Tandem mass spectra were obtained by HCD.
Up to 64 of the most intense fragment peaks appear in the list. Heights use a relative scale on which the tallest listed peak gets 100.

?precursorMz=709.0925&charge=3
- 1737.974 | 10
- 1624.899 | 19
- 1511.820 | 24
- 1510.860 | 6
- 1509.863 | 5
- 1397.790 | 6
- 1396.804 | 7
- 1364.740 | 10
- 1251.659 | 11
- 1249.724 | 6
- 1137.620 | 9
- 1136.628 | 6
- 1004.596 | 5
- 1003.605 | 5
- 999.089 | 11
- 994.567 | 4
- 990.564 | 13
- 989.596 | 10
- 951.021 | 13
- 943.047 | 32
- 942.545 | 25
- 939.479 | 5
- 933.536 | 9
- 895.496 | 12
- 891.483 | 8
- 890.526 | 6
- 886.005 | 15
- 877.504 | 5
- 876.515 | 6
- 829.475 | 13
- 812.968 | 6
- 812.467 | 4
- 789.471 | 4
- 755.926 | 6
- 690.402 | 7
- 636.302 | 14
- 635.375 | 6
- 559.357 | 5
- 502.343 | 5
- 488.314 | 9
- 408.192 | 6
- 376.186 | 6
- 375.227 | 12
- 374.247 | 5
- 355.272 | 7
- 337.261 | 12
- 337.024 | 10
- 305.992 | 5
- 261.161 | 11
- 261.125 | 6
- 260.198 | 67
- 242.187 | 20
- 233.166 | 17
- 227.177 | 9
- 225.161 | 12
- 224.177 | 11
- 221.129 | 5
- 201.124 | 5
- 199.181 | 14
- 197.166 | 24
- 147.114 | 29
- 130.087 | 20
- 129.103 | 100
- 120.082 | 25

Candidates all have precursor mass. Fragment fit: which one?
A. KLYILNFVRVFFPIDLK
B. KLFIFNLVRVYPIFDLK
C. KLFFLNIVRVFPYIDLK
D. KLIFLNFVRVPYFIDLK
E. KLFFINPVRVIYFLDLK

Choose D, KLIFLNFVRVPYFIDLK.

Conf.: very strong
Matched peaks: 120.082 [F immonium], 129.103 [y1-H2O], 130.087 [y1-NH3], 147.114 [y1], 199.181 [int. LI-CO], 224.177 [b2-H2O], 225.161 [b2-NH3], 227.177 [int. LI], 233.166 [int. IF-CO], 242.187 [b2], 260.198 [y2], 261.125 [int. PY], 261.161 [int. IF], 337.261 [b3-H2O], 355.272 [b3], 374.247 [int. LIF], 375.227 [y3], 376.186 [int. FID], 408.192 [int. PYF], 488.314 [y4], 502.343 [b4], 635.375 [y5], 636.302 [int. PYFID], 755.926 [y12^2+], 812.467 [y13^2+], 812.968 [y13^2+ isotope], 886.005 [y14^2+], 895.496 [y7], 933.536 [b15^2+], 942.545 [y15^2+], 943.047 [y15^2+ isotope], 994.567 [y8], 999.089 [y16^2+], 1249.724 [y10], 1396.804 [y11], 1510.860 [y12]